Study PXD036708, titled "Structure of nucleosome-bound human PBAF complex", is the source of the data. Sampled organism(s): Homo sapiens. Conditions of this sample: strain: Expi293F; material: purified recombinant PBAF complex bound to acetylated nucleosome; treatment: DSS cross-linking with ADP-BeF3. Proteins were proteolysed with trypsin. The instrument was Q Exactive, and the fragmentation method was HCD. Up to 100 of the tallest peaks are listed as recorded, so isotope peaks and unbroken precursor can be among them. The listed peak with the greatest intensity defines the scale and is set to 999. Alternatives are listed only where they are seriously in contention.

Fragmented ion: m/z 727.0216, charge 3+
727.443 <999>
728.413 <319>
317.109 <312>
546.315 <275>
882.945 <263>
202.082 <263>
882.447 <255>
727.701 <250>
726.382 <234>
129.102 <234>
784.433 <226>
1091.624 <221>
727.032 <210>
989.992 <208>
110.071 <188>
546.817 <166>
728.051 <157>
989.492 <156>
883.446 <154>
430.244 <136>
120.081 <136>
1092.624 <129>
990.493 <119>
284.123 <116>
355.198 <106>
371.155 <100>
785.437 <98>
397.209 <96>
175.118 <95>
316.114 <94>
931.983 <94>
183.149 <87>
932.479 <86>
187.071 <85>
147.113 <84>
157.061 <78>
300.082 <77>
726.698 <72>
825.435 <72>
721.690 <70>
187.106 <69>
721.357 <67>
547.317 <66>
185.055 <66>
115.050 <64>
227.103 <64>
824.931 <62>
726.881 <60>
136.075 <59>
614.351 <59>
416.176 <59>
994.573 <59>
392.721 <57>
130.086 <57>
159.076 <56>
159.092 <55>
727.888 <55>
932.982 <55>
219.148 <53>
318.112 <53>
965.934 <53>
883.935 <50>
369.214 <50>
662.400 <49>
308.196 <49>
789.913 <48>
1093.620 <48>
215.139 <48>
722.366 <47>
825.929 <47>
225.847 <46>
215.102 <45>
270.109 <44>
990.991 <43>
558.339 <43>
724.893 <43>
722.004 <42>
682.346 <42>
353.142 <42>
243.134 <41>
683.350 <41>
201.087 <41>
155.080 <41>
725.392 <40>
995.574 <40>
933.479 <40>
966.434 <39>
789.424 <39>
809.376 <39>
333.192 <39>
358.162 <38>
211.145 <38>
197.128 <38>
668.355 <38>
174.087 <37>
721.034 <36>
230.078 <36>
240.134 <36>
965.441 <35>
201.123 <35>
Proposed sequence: SNDVDAEIEDPPIPEKPWK
Match probability: 99%
Next best: n/a
Modifications: none | Formula: C97H147N23O34 | Precursor error: -2.3 ppm | Intensity explained: 56% | Cleavages seen: 13 of 18 | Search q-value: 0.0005 | Protein's organism: Homo sapiens | Observed mass: 2178.043 Da | Peptide ends: one end was not made by the enzyme
Explained peaks:
129.10 y1-18
130.09 y1-17
147.11 y1
159.08 DA-28 internal
159.09 Imm-W
174.09 a2
183.15 PI-28 internal
185.06 b2-17
187.07 DA internal
187.11 DV-28 internal
201.09 AE internal
202.08 b2
211.15 PI internal
215.10 DV internal
215.14 EI-28 internal
227.10 PE internal
230.08 ND internal
243.13 EI internal
300.08 b3-17
308.20 PPI internal
316.11 DAE internal
317.11 b3
318.11 b3 isotope
333.19 y2
355.20 PEK internal
358.16 IED internal
392.72 y6^2
416.18 b4
430.24 y3
546.32 y9^2
546.82 y9^2 isotope
547.32 y9^2 2nd isotope
558.34 y4
668.36 y11^2
724.89 y12^2
725.39 y12^2 isotope
784.43 y6
785.44 y6 isotope
824.93 y14^2
825.44 y14^2 isotope
825.93 y14^2 2nd isotope
882.45 y15^2
882.95 y15^2 isotope
883.45 y15^2 2nd isotope
931.98 y16^2
932.48 y16^2 isotope
932.98 y16^2 2nd isotope
933.48 y16^2 3rd isotope
989.49 y17^2
989.99 y17^2 isotope
990.49 y17^2 2nd isotope
990.99 y17^2 3rd isotope
994.57 y8
995.57 y8 isotope
1091.62 y9
1092.62 y9 isotope
1093.62 y9 2nd isotope